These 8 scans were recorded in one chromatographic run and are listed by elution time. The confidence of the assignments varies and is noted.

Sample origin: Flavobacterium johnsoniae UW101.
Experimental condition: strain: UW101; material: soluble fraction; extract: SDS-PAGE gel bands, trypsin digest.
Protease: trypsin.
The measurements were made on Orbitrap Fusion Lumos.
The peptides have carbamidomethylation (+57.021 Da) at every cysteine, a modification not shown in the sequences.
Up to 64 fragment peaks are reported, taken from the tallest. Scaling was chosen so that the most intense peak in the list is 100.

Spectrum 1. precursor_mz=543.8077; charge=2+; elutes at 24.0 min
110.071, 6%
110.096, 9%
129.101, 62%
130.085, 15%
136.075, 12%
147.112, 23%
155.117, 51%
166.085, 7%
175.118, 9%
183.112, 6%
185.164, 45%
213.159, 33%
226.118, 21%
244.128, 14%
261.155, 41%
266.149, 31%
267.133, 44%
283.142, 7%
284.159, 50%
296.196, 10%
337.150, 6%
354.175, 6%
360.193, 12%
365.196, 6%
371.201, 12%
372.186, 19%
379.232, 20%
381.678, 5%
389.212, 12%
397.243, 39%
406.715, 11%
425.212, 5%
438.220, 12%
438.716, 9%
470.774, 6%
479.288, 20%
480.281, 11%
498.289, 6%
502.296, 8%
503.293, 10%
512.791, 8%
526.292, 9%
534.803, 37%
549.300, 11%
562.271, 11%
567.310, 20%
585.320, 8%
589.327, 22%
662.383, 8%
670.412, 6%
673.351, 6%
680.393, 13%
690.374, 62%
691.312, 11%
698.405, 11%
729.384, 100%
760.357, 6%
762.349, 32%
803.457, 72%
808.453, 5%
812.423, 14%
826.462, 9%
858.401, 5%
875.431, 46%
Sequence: [Delta:H(2)C(2)]-EKLTSLQNK (0.90)
Modifications: an acetaldehyde adduct on the N-terminus; Error: -6.6 ppm
Assigned peaks:
- y1-H2O, 129.101
- y1-NH3, 130.085
- y1, 147.112
- y2-NH3, 244.128
- y2, 261.155
- b2-H2O, 266.149
- b2-NH3, 267.133
- b2, 284.159
- y3-H2O, 371.201
- y3-NH3, 372.186
- b3-H2O, 379.232
- y3, 389.212
- b3, 397.243
- b4-H2O, 480.281
- b4, 498.289
- y4, 502.296
- precursor-H2O^2, 534.803
- b5-H2O, 567.310
- b5, 585.320
- y5, 589.327
- a6, 670.412
- y6-NH3, 673.351
- b6-H2O, 680.393
- y6, 690.374
- b6, 698.405
- y7, 803.457
- b7-H2O, 808.453
- b7, 826.462

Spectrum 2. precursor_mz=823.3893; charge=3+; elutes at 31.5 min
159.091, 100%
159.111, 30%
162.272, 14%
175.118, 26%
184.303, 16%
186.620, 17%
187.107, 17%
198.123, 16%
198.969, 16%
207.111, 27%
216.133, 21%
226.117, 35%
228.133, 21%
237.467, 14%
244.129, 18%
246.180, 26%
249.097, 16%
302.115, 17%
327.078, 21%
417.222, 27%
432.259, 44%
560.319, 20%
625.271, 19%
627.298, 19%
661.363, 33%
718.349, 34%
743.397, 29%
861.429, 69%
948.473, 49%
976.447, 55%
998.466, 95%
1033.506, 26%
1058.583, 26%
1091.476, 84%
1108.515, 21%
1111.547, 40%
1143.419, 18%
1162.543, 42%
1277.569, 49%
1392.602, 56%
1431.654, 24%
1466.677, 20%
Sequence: VSDPYRW[Oxidation]LEDDKSAETGAWVK (0.70)
Assigned peaks:
- W immonium, 159.091
- a2, 159.111
- b2, 187.107
- internal KS-H2O, 198.123
- internal KS, 216.133
- internal DK, 244.129
- y2, 246.180
- internal PYR, 417.222
- y3, 432.259
- y5, 560.319
- y6, 661.363
- b6, 718.349
- y9, 948.473
- b8, 1033.506
- b9, 1162.543
- b10, 1277.569
- b11, 1392.602

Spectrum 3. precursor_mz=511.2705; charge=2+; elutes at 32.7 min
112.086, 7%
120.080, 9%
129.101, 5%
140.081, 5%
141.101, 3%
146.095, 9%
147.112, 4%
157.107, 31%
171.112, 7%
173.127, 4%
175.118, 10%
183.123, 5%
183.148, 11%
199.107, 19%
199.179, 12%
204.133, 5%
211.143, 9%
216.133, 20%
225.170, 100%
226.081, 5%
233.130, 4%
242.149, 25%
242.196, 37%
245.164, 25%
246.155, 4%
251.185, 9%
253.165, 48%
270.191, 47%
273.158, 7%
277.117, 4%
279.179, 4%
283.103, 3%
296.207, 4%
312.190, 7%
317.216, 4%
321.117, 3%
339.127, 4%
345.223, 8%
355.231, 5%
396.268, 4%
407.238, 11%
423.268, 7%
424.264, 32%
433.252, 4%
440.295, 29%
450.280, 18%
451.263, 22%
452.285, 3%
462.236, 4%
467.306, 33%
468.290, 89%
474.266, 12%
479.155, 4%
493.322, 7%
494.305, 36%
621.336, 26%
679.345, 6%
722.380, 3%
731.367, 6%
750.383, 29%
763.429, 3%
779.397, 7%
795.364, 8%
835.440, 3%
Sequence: LLM[Oxidation]W[Oxidation]EIGK (0.25)
Assigned peaks:
- y1-H2O, 129.101
- y1, 147.112
- a2, 199.179
- y2, 204.133
- y3, 317.216
- y6, 795.364

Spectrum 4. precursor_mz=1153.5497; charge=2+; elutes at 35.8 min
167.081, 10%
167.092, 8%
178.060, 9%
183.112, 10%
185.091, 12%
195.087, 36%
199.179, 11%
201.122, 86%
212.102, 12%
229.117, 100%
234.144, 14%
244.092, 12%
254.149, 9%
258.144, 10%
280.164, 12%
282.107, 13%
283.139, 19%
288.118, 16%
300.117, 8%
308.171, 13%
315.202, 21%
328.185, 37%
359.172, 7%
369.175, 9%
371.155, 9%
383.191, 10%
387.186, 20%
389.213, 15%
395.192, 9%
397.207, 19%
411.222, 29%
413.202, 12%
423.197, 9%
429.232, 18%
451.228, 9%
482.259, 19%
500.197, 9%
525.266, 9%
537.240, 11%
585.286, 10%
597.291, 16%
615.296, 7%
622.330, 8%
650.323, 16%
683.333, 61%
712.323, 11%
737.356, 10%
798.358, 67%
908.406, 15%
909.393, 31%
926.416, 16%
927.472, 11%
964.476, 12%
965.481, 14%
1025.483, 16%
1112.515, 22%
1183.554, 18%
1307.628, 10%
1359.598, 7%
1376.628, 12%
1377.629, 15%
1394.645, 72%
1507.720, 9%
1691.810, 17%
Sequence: DIVTADPSLPNASVQN[Deamidated]GTQYSK (0.99)
Modifications: deamidation on N16; Error: -9.8 ppm
Assigned peaks:
- internal PS-H2O, 167.081
- internal PS, 185.091
- a2, 201.122
- internal PN, 212.102
- b2, 229.117
- y2, 234.144
- internal QN[Deamidated], 244.092
- internal ASV, 258.144
- internal DPS-H2O, 282.107
- internal PNA, 283.139
- internal TAD, 288.118
- internal DPS, 300.117
- b3, 328.185
- internal ADPS, 371.155
- internal VTAD, 387.186
- y3, 397.207
- b4-H2O, 411.222
- internal DPSL, 413.202
- b4, 429.232
- b5-H2O, 482.259
- y4, 525.266
- b6-H2O, 597.291
- b6, 615.296
- y6, 683.333
- y7, 798.358
- y8-H2O, 908.406
- y8-NH3, 909.393
- y8, 926.416
- y9, 1025.483
- y10, 1112.515
- y11, 1183.554
- y13-H2O, 1376.628
- y13-NH3, 1377.629
- y13, 1394.645
- y14, 1507.720
- y16, 1691.810

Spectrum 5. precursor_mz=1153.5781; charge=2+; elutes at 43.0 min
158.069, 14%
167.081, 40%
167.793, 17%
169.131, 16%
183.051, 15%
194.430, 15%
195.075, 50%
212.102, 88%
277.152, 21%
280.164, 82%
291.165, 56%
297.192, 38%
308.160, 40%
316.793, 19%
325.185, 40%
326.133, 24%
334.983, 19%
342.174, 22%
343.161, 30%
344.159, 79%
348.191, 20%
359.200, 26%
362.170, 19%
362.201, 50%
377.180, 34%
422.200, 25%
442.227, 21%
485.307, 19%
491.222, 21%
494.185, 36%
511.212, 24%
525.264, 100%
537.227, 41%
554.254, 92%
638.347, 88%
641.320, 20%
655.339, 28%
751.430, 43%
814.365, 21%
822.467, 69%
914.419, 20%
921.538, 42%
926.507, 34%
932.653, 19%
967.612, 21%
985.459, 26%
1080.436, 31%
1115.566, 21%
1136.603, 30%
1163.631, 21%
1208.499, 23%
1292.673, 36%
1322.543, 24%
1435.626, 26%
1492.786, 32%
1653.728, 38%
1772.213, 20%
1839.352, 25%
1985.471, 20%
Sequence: [Delta:H(2)C(2)]-QGLNDPYTVENQVAIIYAGSK (0.80)
Assigned peaks:
- b2-NH3, 195.075
- b2, 212.102
- internal IY, 277.152
- y3, 291.165
- a3, 297.192
- b3-NH3, 308.160
- b3, 325.185
- internal NQV, 342.174
- internal LND, 343.161
- internal PYT-H2O, 344.159
- internal IYA, 348.191
- internal PYT, 362.170
- y4, 362.201
- b4-NH3, 422.200
- y5, 525.264
- b5-NH3, 537.227
- b5, 554.254
- y6, 638.347
- y7, 751.430
- b7, 814.365
- y8, 822.467
- y9, 921.538
- y11, 1163.631
- y12, 1292.673
- y14, 1492.786

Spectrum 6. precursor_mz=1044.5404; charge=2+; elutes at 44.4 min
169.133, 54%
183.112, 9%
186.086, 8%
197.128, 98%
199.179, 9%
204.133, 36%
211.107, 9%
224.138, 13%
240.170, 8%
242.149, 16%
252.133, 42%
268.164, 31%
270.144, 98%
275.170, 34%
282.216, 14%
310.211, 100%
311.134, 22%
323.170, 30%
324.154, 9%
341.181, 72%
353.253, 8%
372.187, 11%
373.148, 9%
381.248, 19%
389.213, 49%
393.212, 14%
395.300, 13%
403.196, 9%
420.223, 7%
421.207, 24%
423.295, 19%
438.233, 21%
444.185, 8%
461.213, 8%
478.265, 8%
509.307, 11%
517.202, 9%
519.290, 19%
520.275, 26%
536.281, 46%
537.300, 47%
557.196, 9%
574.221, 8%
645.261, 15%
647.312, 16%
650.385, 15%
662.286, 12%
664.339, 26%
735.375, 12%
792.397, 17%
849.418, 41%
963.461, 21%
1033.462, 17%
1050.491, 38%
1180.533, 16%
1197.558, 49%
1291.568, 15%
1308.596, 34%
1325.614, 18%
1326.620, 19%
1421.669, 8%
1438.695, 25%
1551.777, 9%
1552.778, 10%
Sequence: [Acetyl]-LNAPVIIQFSNGGAQFNAGK (0.50)
Assigned peaks:
- internal PV-CO, 169.133
- internal NA, 186.086
- internal PV, 197.128
- y2, 204.133
- a2, 242.149
- b2-H2O, 252.133
- internal APV, 268.164
- b2, 270.144
- y3, 275.170
- internal PVI, 310.211
- b3-H2O, 323.170
- b3-NH3, 324.154
- b3, 341.181
- y4-NH3, 372.187
- internal APVI, 381.248
- y4, 389.213
- b4-H2O, 420.223
- b4-NH3, 421.207
- internal PVII, 423.295
- b4, 438.233
- internal AQFN, 461.213
- a5, 509.307
- b5-H2O, 519.290
- b5-NH3, 520.275
- y5, 536.281
- b5, 537.300
- y6-NH3, 647.312
- b6, 650.385
- y6, 664.339
- y7, 735.375
- y8, 792.397
- y9, 849.418
- y10, 963.461
- y11-NH3, 1033.462
- y11, 1050.491
- y12-NH3, 1180.533
- y12, 1197.558
- y13-NH3, 1308.596
- y13, 1325.614
- y13 iso1, 1326.620
- y14-NH3, 1421.669
- y14, 1438.695
- y15, 1551.777
- y15 iso1, 1552.778

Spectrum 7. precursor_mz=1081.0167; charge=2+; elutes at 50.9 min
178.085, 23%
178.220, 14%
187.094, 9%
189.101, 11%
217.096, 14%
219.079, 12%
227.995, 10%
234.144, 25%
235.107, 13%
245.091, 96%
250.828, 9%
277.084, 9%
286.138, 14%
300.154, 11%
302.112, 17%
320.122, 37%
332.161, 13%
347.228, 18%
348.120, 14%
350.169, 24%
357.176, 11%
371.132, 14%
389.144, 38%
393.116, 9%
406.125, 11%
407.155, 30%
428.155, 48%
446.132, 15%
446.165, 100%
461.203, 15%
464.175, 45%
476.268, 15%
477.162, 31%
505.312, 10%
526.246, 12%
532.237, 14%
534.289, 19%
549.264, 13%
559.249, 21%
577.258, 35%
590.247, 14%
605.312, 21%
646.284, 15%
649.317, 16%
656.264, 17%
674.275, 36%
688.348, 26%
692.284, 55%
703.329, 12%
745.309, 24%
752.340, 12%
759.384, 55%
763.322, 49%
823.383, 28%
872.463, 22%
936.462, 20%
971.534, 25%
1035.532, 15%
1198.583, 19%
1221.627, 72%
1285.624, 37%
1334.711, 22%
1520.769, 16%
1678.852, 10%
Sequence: [Acetyl]-YGGSGLDAISYVIAM[Oxidation]EEISK (0.90)
Modifications: acetylation on the N-terminus and oxidation on M15; Error: -5.0 ppm
Assigned peaks:
- a1, 178.085
- internal AM[Oxidation], 219.079
- y2, 234.144
- a2, 235.107
- b2-H2O, 245.091
- internal M[Oxidation]E, 277.084
- internal GLD, 286.138
- internal LDA, 300.154
- b3-H2O, 302.112
- b3, 320.122
- internal IAM[Oxidation], 332.161
- y3, 347.228
- internal AM[Oxidation]E, 348.120
- internal SYV, 350.169
- internal GLDA, 357.176
- b4-H2O, 389.144
- internal M[Oxidation]EE, 406.125
- b4, 407.155
- b5-H2O, 446.165
- internal IAM[Oxidation]E, 461.203
- b5, 464.175
- y4, 476.268
- internal AM[Oxidation]EE, 477.162
- a6, 549.264
- b6-H2O, 559.249
- b6, 577.258
- y5, 605.312
- b7-H2O, 674.275
- y6-CH4SO, 688.348
- b7, 692.284
- b8-H2O, 745.309
- y6, 752.340
- y7-CH4SO, 759.384
- b8, 763.322
- y7, 823.383
- y8-CH4SO, 872.463
- y8, 936.462
- y9-CH4SO, 971.534
- y9, 1035.532
- y10, 1198.583
- y11-CH4SO, 1221.627
- y11, 1285.624
- y12-CH4SO, 1334.711
- y14-CH4SO, 1520.769

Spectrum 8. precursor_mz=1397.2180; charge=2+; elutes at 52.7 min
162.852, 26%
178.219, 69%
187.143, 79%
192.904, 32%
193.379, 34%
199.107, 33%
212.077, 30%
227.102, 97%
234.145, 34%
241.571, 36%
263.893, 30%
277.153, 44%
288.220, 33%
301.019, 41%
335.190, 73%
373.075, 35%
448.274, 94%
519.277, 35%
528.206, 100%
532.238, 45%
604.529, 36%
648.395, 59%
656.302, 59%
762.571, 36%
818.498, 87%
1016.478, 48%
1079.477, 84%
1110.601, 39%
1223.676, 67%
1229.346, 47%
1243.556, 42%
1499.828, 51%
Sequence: TIPEWDKM[Oxidation]YIYILEYGLTVITSK at M+1 (0.85); or TIPEW[Oxidation]DKMYIYILEYGLTVITSK at M+1 (0.05)
The peaks do not settle the modification site.
Modifications: oxidation on M8
Assigned peaks (first sequence):
- a2, 187.143
- y2, 234.145
- y3, 335.190
- y4, 448.274
- internal YILE, 519.277
- internal PEWD, 528.206
- y6, 648.395
- internal PEWDK, 656.302
- y8, 818.498
- b16^2, 1016.478
- y10, 1110.601
- y11, 1223.676
- y13, 1499.828